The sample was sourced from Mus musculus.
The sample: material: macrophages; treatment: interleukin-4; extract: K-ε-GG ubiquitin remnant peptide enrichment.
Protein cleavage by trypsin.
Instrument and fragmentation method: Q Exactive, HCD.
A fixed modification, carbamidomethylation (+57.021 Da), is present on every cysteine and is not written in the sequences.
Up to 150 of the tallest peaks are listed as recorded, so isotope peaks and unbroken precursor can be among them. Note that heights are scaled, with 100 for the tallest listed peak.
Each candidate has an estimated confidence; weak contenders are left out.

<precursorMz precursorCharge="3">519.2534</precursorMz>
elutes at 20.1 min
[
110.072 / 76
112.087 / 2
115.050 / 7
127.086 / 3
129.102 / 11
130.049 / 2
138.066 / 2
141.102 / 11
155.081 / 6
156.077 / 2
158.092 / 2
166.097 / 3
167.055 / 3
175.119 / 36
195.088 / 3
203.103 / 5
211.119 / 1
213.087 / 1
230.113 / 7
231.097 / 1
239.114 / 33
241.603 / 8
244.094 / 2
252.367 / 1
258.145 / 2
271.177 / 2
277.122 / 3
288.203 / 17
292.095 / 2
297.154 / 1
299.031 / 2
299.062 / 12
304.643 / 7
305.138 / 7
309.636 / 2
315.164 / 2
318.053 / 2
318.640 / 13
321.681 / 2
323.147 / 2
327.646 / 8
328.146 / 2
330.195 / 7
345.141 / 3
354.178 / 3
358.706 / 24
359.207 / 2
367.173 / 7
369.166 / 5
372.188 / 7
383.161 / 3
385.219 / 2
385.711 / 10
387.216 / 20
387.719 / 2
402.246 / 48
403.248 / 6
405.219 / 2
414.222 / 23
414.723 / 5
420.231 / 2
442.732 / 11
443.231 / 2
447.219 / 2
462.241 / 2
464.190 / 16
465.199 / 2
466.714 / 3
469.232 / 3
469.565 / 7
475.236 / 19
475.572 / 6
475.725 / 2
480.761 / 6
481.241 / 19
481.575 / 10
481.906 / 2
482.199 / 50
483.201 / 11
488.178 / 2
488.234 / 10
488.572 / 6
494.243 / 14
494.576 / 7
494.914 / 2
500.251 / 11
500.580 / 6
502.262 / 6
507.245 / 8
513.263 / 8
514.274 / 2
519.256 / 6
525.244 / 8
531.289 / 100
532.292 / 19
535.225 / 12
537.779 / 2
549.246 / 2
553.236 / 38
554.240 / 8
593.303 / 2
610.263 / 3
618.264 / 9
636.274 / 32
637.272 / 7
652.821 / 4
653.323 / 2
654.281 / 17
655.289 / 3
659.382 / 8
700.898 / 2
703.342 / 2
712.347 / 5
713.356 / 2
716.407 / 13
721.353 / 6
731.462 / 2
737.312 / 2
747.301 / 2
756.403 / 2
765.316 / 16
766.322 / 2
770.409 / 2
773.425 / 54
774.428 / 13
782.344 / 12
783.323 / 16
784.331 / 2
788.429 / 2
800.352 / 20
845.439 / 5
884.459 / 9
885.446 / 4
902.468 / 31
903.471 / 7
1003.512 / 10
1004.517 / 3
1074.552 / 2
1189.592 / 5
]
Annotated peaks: 175.119 -> y1 +R; 288.203 -> y2 +L; 402.246 -> y3 +N; 531.289 -> y4 +E; 773.425 -> y5 +K(+114.04); 387.216 -> y5++; 902.468 -> y6 +E; 1003.512 -> y7 +T; 502.262 -> y7++; 1074.552 -> y8 +A; 537.779 -> y8++; 239.114 -> b2 +HT; 367.173 -> b3 +Q; 482.199 -> b4 +D; 241.603 -> b4++; 553.236 -> b5 +A; 277.122 -> b5++; 654.281 -> b6 +T; 327.646 -> b6++; 783.323 -> b7 +E; 158.092 -> y1-NH3; 271.177 -> y2-NH3; 385.219 -> y3-NH3; 756.403 -> y5-NH3; 884.459 -> y6-H2O; 885.446 -> y6-NH3; 442.732 -> y6-H2O++; 464.190 -> b4-H2O; 535.225 -> b5-H2O; 636.274 -> b6-H2O; 318.640 -> b6-H2O++; 765.316 -> b7-H2O; 383.161 -> b7-H2O++; 211.119 -> a2; 525.244 -> a5; 519.256 -> precursor+++; 203.103 -> TE-CO internal; 213.087 -> TE-H2O internal; 230.113 -> TQ internal; 231.097 -> TE internal; 244.094 -> QD internal; 345.141 -> TQD internal; 354.178 -> EK(+114.04)-H2O internal; 372.188 -> EK(+114.04) internal; 110.072 -> imm. H; 112.087 -> imm. R-NH3; 328.146 -> b6++ M+1; 387.719 -> y5++ M+1; 403.248 -> y3 M+1; 443.231 -> y6-H2O++ M+1; 483.201 -> b4 M+1; 532.292 -> y4 M+1; 554.240 -> b5 M+1; 637.272 -> b6-H2O M+1; 655.289 -> b6 M+1; 766.322 -> b7-H2O M+1; 774.428 -> y5 M+1; 784.331 -> b7 M+1; 903.471 -> y6 M+1; 1004.517 -> y7 M+1
Possible identities:
1) HTQDATEK(+114.04)ENLR (almost certain, 99%)
PTMs: a diglycine remnant of ubiquitin on K8
Formula: C62H102N22O25
Precursor error: -0.2 ppm
Intensity explained: 66%
Cleavages seen: 10 of 11
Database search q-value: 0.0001
Protein match: Proto-oncogene vav (Vav1, P27870)
Residues: 346-357
Taxon: Mus musculus
Observed mass: 1554.738 Da
Stretches of unproven order: H1-T2